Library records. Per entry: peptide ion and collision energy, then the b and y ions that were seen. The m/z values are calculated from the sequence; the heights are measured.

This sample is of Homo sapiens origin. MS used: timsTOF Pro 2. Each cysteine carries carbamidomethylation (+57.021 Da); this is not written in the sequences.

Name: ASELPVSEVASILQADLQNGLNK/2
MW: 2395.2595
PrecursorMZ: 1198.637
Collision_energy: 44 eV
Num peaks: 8
401.2031 70 b4
431.2613 100 y4
545.3042 29 y5
901.4738 78 y8
983.5044 58 b10
1070.5364 74 b11
1100.5695 74 y10
1213.6536 69 y11

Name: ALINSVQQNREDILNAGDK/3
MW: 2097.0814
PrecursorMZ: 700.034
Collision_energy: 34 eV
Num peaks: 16
319.1612 59 y3
390.1983 38 y4
504.2412 31 y5
598.3559 30 b6
617.3253 67 y6
622.8151 69 y11 2+
684.8469 66 b12 2+
686.8444 100 y12 2+
741.3890 51 b13 2+
750.8737 56 y13 2+
800.4079 68 y14 2+
843.9239 97 y15 2+
854.4730 28 b8
900.9454 17 y16 2+
957.4874 29 y17 2+
974.4789 17 y9

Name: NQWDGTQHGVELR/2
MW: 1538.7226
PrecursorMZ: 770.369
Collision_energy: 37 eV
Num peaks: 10
243.1088 100 b2
288.2030 63 y2
417.2456 13 y3
429.1881 67 b3
573.3355 42 y5
702.2842 53 b6
710.3944 73 y6
939.5007 51 y8
996.5221 49 y9
1111.5491 78 y10